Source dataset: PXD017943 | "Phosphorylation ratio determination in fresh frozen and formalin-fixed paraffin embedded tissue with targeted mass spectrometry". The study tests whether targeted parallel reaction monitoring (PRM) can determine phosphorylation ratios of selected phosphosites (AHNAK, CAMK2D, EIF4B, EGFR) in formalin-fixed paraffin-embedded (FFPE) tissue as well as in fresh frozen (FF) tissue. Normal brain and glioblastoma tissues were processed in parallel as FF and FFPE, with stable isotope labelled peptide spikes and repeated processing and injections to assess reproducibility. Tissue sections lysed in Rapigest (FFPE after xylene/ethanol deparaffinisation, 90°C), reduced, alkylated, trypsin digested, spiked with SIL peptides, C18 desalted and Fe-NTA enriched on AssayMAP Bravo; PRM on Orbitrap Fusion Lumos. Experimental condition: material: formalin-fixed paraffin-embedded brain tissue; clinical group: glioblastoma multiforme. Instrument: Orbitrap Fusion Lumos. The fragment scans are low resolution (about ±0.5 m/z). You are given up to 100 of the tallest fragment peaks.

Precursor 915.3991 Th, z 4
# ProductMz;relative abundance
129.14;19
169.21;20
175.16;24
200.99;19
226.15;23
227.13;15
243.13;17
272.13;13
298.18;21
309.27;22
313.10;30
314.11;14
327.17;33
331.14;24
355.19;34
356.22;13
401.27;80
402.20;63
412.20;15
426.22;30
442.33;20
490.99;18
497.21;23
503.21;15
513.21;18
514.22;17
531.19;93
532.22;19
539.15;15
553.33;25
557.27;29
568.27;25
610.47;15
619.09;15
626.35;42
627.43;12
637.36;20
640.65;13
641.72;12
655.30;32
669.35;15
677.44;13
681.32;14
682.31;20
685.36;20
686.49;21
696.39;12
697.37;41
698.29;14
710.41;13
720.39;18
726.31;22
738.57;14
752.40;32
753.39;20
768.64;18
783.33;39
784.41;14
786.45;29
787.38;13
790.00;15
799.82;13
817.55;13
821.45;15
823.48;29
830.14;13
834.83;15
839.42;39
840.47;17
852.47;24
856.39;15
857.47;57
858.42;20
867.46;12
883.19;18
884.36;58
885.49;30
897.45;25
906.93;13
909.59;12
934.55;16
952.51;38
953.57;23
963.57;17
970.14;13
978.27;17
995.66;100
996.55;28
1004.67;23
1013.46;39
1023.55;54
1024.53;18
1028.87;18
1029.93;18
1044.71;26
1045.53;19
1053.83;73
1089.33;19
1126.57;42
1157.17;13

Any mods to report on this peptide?
Yes, this peptide has phosphorylation on S32.

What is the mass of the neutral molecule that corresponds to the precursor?
The value is 3657.567 Da, the product of (m/z − 1.00728) and 4.

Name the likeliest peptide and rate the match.
DSQAEPTQPEQAAEAPAEGGPQTNQLETGASS[Phospho]PER
Confidence: 95%
Alternative assignments: DSQAEPTQPEQAAEAPAEGGPQTNQLETGAS[Phospho]SPER 5%

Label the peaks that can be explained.
y(1): 175.16
b(3): 331.14
y(3): 401.27
b(5)-H2O: 513.21
b(5): 531.19
b(5) isotope: 532.22
y(5)-H3PO4: 557.27
y(4): 568.27
y(5): 655.30
y(7)-H3PO4: 685.36
y(6): 726.31
y(7): 783.33
y(7) isotope: 784.41
y(8)-H3PO4: 786.45
y(8)-H3PO4 isotope: 787.38
b(8)-H2O: 839.42
b(8)-H2O isotope: 840.47
b(8): 857.47
b(8) isotope: 858.42
y(8): 884.36
y(8) isotope: 885.49
y(9): 1013.46
y(20) 2+: 1053.83
y(21) 2+: 1089.33
y(10): 1126.57

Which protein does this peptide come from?
Zinc finger and BTB domain-containing protein 20 (ZBTB20, Q9HC78), residues 401 to 435.

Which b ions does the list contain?
b3, b5 and b8.

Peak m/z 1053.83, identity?
m/z 1053.83 is y(20) 2+: the last 20 residues (PAEGGPQTNQLETGASSPER), charge 2+.

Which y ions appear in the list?
y1, y3, y4, y5, y6, y7, y8, y9, y10, y20 and y21.